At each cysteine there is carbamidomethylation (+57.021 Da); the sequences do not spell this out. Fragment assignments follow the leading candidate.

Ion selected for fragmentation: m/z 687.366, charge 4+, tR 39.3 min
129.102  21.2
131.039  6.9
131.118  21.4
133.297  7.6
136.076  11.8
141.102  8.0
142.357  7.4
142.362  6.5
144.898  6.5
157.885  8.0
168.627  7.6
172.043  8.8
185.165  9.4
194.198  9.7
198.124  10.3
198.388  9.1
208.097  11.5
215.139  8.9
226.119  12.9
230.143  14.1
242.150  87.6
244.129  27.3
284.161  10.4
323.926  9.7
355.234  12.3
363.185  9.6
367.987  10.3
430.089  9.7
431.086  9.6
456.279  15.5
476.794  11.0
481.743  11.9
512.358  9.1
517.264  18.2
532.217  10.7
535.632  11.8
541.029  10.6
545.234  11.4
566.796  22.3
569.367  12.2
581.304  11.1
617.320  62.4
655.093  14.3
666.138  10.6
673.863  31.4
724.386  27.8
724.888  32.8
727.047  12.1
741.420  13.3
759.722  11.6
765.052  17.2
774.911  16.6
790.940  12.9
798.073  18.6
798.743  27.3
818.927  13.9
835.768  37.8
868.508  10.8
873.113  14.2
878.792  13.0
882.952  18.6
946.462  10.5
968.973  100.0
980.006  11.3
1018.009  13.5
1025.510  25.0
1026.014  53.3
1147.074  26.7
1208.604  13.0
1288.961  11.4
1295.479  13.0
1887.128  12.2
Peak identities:
230.14 → y3++
481.74 → y8++
517.26 → y9++
566.80 → y10++
617.32 → y11++
673.86 → y12++
724.39 → y13++
774.91 → y14++
882.95 → y16++
968.97 → y18++
1025.51 → y19++
1147.07 → y21++
765.05 → y21+++
798.07 → y22+++
835.77 → y23+++
242.15 → b2+
355.23 → b3+
215.14 → internal TI
244.13 → internal DK
456.28 → internal LVDK
724.89 → y13++ iso1
1026.01 → y19++ iso1
Best hit: LQLVDKIGDESTTITVAPFGSDQRR - 99%
Mods: none
Molecular formula: C118H196N34O41
Cleavages seen: 14 of 24
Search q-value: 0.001
Protein: Regulator of sigma E protease (rseP, P0AEH2)
Residues: 167-191
Neutral mass: 2745.435 Da

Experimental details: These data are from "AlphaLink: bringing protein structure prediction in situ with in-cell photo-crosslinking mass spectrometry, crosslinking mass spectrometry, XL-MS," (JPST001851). The biological material was derived from Escherichia coli. Sample details: run type: fraction series; strain: K12; material: cells; treatment: photo-leucine labelling and in-cell UV crosslinking; dose: 0.75 mM photo-leucine; time: 22 h growth; medium: M9 minimal medium with 0.2% glucose; extract: membrane fraction, crosslinked peptides enriched by SCX and SEC; fraction: SCX18_SEC6. Digestion: trypsin. What were the spectra measured on? Orbitrap Fusion Lumos.